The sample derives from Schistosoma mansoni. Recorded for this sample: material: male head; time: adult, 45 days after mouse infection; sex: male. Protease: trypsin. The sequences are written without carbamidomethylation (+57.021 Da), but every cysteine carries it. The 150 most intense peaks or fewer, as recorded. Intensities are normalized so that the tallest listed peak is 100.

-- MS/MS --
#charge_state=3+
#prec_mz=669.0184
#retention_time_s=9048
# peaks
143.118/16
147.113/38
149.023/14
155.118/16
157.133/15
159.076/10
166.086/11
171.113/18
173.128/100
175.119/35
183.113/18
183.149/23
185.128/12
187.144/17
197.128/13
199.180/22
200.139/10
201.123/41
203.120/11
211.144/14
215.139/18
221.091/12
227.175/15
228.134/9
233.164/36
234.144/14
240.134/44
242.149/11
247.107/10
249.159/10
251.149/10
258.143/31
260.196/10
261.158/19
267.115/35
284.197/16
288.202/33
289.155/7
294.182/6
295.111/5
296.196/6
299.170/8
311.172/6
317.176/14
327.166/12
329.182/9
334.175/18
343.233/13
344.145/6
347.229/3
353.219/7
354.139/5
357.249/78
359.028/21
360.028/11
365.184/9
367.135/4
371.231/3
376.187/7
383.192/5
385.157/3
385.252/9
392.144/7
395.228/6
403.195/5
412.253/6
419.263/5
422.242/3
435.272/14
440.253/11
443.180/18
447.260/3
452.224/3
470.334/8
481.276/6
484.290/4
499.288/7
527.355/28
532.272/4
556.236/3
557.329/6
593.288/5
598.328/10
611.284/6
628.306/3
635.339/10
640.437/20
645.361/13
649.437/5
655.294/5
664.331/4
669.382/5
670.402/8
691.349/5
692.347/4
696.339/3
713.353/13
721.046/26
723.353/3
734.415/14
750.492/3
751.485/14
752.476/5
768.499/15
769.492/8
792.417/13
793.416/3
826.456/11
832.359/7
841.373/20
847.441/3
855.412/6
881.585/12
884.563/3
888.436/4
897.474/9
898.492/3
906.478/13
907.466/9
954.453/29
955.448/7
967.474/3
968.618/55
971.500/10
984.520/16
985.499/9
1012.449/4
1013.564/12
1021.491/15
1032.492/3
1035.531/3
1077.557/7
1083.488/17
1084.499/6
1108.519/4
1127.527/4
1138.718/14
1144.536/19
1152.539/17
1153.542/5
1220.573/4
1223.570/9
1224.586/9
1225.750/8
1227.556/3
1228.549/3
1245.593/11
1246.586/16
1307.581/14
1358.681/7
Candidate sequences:
  SLYGLLLTCSALDNHLSK (99%)
Modifications: only the fixed ones | Monoisotopic mass: 2004.0350 Da | Matched intensity: 19% | Bond coverage: 13 of 17 | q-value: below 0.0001 | From protein: ER membrane protein complex subunit 2 (A0A3Q0KTC8) | Location: 259-276 | Species: Schistosoma mansoni | Neutral mass: 2004.033 Da | Order not fixed by the main ion series: S1-L2, Y3-L6
Labelled peaks:
147.113	y1
173.128	a2
183.113	b2-H2O
201.123	b2
234.144	y2
347.229	y3
403.195	b4-H2O
484.290	y4
598.328	y5
696.339	y6-NH3
713.353	y6
826.456	y7
897.474	y8
967.474	y9-NH3
984.520	y9
1127.527	y10-NH3
1144.536	y10
1227.556	y11-H2O
1228.549	y11-NH3
1245.593	y11
1246.586	y11 13C
1358.681	y12
Likely also present: LSGLSIQIGLPIK (2+, m/z 669.92): b3 258.143, y2 260.196, y3 357.249, b4 371.231, y4 470.334, y5 527.355, y6 640.437, y7 768.499, y8 881.585, y9 968.618, y11 1138.718, y12 1225.750